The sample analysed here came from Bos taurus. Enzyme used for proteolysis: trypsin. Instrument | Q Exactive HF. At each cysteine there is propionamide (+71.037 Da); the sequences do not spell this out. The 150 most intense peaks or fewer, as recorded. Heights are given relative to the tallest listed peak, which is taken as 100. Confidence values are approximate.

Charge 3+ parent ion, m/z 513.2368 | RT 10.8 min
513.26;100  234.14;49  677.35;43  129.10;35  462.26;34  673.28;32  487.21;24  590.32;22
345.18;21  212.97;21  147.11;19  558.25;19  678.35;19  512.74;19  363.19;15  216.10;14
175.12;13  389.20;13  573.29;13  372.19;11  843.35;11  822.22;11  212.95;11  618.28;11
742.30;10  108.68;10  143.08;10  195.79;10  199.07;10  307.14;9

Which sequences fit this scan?
KENDADSTSQVESK
How sure: firm, 99%

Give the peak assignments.
y1 +K	147.11
y2 +S	234.14
y3 +E	363.19
y4 +V	462.26
y5 +Q	590.32
y6 +S	677.35
b3 +KEN	372.19
b4 +D	487.21
b5 +A	558.25
b6 +D	673.28
y1-H2O	129.10
y3-H2O	345.18
y5-NH3	573.29
b7-H2O	742.30
b8-H2O	843.35
internal SQ	216.10
y6 13C	678.35

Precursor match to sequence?
m/z (calc) = 513.2374; error = -1.2 ppm.

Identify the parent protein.
E3 SUMO-protein ligase RanBP2 (RANBP2, P48820), residues 689 to 702.

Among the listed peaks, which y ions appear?
y1, y2, y3, y4, y5 and y6.

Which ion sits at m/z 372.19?
m/z 372.19, ion b3, the first 3 residues (KEN), charge 1+.